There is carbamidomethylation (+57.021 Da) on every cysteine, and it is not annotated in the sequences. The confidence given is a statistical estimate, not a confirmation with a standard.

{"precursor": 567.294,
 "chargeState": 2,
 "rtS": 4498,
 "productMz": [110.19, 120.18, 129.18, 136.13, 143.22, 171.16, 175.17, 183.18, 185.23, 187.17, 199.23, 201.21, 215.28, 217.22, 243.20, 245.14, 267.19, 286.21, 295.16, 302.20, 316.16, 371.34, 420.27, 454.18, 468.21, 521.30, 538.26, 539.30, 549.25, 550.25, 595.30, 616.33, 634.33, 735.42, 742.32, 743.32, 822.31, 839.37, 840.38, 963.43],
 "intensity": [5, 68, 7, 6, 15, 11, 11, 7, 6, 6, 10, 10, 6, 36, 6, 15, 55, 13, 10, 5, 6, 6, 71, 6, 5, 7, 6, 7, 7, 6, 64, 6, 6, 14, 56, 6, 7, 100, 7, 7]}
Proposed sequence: FFPFGSLYR [99%]
PTMs: none
Molecular formula: C58H76N12O12
Theoretical neutral mass: 1132.5706 Da
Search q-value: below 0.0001
Taxon: Salmonella phage
Observed mass: 1132.573 Da
Peaks accounted for: 839.37 = y7, 420.27 = y7^2+, 595.30 = y5, 742.32 = y6, 267.19 = a2, 175.17 = y1, 295.16 = b2, 840.38 = y7 isotope, 539.30 = b4, 136.13 = imm. Y, 538.26 = y4, 743.32 = y6 isotope

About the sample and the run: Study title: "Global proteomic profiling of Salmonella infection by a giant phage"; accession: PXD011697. Origin (species): Salmonella phage SPN3US. Sample details: material: cells; medium: M9CA medium with glucose. Proteins were cut into peptides with trypsin. Instrument | Orbitrap Fusion Lumos. MS2 resolution: low (0.5 m/z tolerance).